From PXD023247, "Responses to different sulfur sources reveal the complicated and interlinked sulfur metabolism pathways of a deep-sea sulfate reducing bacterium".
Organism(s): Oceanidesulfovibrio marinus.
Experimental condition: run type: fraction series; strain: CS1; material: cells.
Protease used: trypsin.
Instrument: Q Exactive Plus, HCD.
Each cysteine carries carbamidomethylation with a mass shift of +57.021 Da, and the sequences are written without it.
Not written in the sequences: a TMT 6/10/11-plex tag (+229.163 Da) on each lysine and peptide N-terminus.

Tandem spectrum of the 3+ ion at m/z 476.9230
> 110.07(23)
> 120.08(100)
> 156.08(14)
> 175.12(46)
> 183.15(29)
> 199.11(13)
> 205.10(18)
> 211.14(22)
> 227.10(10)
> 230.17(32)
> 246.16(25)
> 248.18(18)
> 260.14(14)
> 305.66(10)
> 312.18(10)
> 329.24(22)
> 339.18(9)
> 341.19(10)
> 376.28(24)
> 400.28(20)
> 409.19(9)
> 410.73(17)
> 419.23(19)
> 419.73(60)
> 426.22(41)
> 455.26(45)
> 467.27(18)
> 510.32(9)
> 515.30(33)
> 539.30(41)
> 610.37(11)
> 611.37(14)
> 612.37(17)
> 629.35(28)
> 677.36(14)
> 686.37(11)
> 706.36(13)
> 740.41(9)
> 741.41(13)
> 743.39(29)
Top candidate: VADNNFLNHR
Reliability: 99%
Explained intensity: 48%
Backbone bonds with an ion: 9 of 9
Organism: Oceanidesulfovibrio marinus
Measured neutral mass: 1427.747 Da
Fragment matches:
- 175.12: y1
- 312.18: y2
- 426.22: y3
- 539.30: y4
- 686.37: y5
- 329.24: b1
- 400.28: b2
- 515.30: b3
- 629.35: b4
- 743.39: b5
- 409.19: y3-NH3
- 110.07: imm(H)
- 120.08: imm(F)
- 230.17: tag ion